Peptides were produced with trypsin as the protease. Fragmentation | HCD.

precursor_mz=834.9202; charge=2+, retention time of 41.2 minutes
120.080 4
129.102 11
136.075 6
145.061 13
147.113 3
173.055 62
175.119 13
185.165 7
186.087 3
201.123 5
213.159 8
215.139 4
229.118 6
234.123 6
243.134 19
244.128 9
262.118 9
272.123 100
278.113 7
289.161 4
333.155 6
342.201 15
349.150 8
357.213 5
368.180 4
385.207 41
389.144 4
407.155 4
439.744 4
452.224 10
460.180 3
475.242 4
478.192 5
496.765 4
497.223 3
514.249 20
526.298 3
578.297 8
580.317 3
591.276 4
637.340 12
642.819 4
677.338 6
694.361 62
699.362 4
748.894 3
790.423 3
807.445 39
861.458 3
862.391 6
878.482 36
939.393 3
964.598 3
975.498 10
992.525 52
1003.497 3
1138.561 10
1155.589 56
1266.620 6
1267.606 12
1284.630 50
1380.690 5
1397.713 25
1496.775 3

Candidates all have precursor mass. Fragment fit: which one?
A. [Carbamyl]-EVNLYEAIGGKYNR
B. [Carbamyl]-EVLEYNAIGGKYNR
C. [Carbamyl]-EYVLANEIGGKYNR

The peptide is [Carbamyl]-EVLEYNAIGGKYNR (B).

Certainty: 0.99
Annotated peaks: immonium Y (136.075), a1 (145.061), b1 (173.055), y1 (175.119), int. VL-CO (185.165), int. NA (186.087), int. VL (213.159), int. LE-CO (215.139), int. LE (243.134), a2 (244.128), b2 (272.123), int. YN (278.113), y2 (289.161), int. VLE (342.201), int. YNA (349.150), a3 (357.213), b3 (385.207), int. EYN-H2O (389.144), int. EYN (407.155), y8++ (439.744), y3 (452.224), int. EYNA (478.192), y9++ (496.765), b4 (514.249), y10++ (578.297), y4 (580.317), y5 (637.340), y11++ (642.819), y6-NH3 (677.338), y6 (694.361), y12++ (699.362), y13++ (748.894), y7-NH3 (790.423), y7 (807.445), y8-NH3 (861.458), b7 (862.391), y8 (878.482), y9 (992.525), y10-NH3 (1138.561), y10 (1155.589), y11-H2O (1266.620), y11-NH3 (1267.606), y11 (1284.630), y12 (1397.713), y13 (1496.775)